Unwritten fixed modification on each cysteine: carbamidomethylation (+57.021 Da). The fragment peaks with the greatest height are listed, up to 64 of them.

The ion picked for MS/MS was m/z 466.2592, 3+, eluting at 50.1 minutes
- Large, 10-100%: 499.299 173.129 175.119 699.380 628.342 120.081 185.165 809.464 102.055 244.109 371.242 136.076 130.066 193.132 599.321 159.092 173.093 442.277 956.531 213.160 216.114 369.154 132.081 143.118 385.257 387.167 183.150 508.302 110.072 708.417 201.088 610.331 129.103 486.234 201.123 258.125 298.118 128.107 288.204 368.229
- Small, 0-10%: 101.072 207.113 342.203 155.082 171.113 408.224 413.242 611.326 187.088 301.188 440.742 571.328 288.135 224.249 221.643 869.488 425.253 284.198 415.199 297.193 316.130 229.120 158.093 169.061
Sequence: LVEWAVAEGGPIR
Confidence: 99%
Mods: none; Matched intensity: 58%; Bond coverage: 11 of 12; Observed mass: 1395.756 Da; Order taken from the database: L1-V2
Explained peaks: 175.119: y1; 288.204: y2; 385.257: y3; 193.132: y3++; 442.277: y4; 221.643: y4++; 499.299: y5; 628.342: y6; 699.380: y7; 869.488: y9; 213.160: b2; 342.203: b3; 599.321: b5; 158.093: y1-NH3; 368.229: y3-NH3; 425.253: y4-NH3; 610.331: y6-H2O; 185.165: a2; 571.328: a5; 143.118: int(AV-CO); 155.082: int(GP); 171.113: int(AV); 173.093: int(AE-CO); 201.088: int(AE); 229.120: int(VE); 258.125: int(WA); 288.135: int(EW-CO); 298.118: int(EW-H2O); 316.130: int(EW); 369.154: int(EWA-H2O); 387.167: int(EWA); 415.199: int(VEW); 486.234: int(VEWA); 102.055: Imm-E; 159.092: Imm-W
Likely co-fragmented peptide: TVGWFTSLHPVR (3+), giving 201.123: b2; 371.242: y3; 508.302: y4; 708.417: y6; 809.464: y7; 956.531: y8

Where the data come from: Species: Streptomyces peucetius subsp. caesius. Digestion was done with trypsin. Acquired on Q Exactive HF with HCD.